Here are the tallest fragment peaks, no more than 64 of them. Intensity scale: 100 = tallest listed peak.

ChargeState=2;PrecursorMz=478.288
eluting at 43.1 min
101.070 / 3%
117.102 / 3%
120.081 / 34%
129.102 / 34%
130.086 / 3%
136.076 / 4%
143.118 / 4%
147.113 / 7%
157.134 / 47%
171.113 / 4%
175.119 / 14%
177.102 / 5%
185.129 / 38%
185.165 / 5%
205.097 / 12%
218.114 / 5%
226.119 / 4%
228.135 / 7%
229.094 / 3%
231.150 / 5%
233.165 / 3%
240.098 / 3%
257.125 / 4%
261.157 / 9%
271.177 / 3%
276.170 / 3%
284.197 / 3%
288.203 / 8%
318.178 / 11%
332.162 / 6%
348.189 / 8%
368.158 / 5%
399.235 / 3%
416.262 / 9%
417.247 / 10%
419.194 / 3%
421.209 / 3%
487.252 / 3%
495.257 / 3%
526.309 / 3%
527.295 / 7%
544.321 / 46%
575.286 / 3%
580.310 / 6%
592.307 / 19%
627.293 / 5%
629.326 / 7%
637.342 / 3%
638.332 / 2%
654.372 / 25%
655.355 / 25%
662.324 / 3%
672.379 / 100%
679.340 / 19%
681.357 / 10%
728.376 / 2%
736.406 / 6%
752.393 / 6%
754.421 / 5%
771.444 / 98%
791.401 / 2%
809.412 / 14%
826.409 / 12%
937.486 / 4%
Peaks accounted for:
ion	m/z
y1	175.119
y2	288.203
y3	416.262
y4	544.321
y5	672.379
y6	771.444
b2	185.129
b3	284.197
y2-NH3	271.177
y3-NH3	399.235
y4-H2O	526.309
y4-NH3	527.295
y5-NH3	655.355
y6-NH3	754.421
a2	157.134
internal-VQ	228.135
internal-QQ	257.125
Q immonium	101.070
Likeliest peptide: ALVQQQLR [firm]
Modified residues: none
Elemental formula: C41H74N14O12
Calculated monoisotopic mass: 954.5611 Da
Bond coverage: 6 of 7
Source protein: Uncharacterized protein (g.9053, A0A1B6GN89)
Measured neutral mass: 954.561 Da
Order not fixed by the main ion series: A1-L2
Probable second peptide in the scan: FGATYVGNK (2+, m/z 478.75): y1 147.113, b2 205.097, y2 261.157, y3 318.178, y4 417.247, y5 580.310, y6 681.357, y7 752.393, y8 809.412

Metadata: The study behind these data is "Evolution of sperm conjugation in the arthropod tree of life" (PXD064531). Sample details: organism: Cuerna striata; material: spermatostyles (pooled from several males); extract: SDS-PAGE gel slice, in-gel tryptic digest; fraction: gel slice 4. The proteins were cleaved with trypsin. Mass spectrometer used: Orbitrap Fusion Lumos.